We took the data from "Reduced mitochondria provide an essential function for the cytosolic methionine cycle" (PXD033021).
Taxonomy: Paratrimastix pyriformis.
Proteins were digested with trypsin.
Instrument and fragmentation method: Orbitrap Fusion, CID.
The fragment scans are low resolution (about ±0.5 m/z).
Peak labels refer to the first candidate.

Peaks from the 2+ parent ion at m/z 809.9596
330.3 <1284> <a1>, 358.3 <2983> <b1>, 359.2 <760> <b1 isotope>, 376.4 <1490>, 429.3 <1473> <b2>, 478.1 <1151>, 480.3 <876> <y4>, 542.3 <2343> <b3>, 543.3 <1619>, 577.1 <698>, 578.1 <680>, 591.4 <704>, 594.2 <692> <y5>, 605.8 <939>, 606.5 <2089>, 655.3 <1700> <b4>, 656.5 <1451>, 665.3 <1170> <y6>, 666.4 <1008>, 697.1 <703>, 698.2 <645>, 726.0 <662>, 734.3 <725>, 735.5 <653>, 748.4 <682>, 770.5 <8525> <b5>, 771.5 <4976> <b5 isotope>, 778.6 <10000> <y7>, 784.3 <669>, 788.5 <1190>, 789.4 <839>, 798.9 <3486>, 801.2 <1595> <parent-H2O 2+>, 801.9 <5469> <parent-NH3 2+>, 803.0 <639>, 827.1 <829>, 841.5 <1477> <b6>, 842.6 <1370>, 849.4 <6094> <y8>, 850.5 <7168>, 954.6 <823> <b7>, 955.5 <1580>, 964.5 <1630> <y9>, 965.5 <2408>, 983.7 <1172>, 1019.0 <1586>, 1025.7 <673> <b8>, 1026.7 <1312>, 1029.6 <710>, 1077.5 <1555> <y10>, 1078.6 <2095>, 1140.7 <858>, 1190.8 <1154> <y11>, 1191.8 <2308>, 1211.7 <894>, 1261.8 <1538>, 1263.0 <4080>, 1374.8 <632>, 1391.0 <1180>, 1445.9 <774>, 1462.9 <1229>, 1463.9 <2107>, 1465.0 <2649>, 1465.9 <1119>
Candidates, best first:
1. [TMT6plex]-QALLDALANAYAR: 99%
Mods: a TMT 6/10/11-plex tag on the N-terminus
Formula: C69[13C]4H120N19[15N]O21
Theoretical neutral mass: 1617.9041 Da
Precursor error: +0.3 ppm
Bonds covered: 9 of 12
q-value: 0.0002